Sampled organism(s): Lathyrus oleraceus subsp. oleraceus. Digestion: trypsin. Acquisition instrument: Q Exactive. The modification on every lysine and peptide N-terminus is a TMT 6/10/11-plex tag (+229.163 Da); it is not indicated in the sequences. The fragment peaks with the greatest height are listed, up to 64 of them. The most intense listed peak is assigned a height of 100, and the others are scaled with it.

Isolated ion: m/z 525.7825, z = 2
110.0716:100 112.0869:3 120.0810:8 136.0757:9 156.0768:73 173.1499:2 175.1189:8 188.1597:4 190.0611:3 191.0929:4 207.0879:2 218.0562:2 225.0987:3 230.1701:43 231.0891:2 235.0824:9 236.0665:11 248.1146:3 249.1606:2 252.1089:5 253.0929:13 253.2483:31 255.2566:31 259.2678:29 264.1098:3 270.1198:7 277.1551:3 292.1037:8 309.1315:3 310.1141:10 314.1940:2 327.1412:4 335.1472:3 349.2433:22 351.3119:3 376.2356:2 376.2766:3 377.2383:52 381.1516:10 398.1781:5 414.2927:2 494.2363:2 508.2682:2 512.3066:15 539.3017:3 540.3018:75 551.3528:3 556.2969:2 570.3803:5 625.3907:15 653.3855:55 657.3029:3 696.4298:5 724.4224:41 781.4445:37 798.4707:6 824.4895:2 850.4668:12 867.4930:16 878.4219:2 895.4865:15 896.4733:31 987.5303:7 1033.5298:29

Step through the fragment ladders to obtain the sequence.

Neutral mass 1049.550 Da (precursor m/z 525.7825, 2+).

y series from the C-terminal end, starting value H2O + H+ (19.018):
y1 156.0768: +137.0590 = H
y2 270.1198: +114.0430 = N
y3 327.1412: +57.0214 = G
y4 398.1781: +71.0369 = A
The whole peptide (MH+) lies 652.38 above the last y ion, matching an unassigned stretch

The b ladder begins at 1.007 (a proton) and is read from the N-terminus:
b1 377.2383: +376.2310 = F with the terminal +229.16
b2 540.3018: +163.0635 = Y
b3 653.3855: +113.0837 = L/I
b4 724.4224: +71.0369 = A
b5 781.4445: +57.0221 = G
b6 895.4865: +114.0420 = N
Last b ion to MH+ minus water: 137.06 = H

The match is FYLAGNH (calculated mass 1049.550 Da). The ladders do not distinguish L from I.

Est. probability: 99%
Assigned peaks: y1 +H at 156.0768 | y2 +N at 270.1198 | y3 +G at 327.1412 | y4 +A at 398.1781 | b1 +F at 377.2383 | b2 +Y at 540.3018 | b3 +L at 653.3855 | b4 +A at 724.4224 | b5 +G at 781.4445 | b6 +N at 895.4865 | y2-H2O at 252.1089 | y2-NH3 at 253.0929 | y3-H2O at 309.1315 | y3-NH3 at 310.1141 | y4-NH3 at 381.1516 | y5-NH3 at 494.2363 | y6-NH3 at 657.3029 | a1 at 349.2433 | a2 at 512.3066 | a3 at 625.3907 | a4 at 696.4298 | a6 at 867.4930 | int YL-CO at 249.1606 | int YL at 277.1551 | immonium H at 110.0716 | immonium F at 120.0810 | immonium Y at 136.0757 | intact tag at 230.1701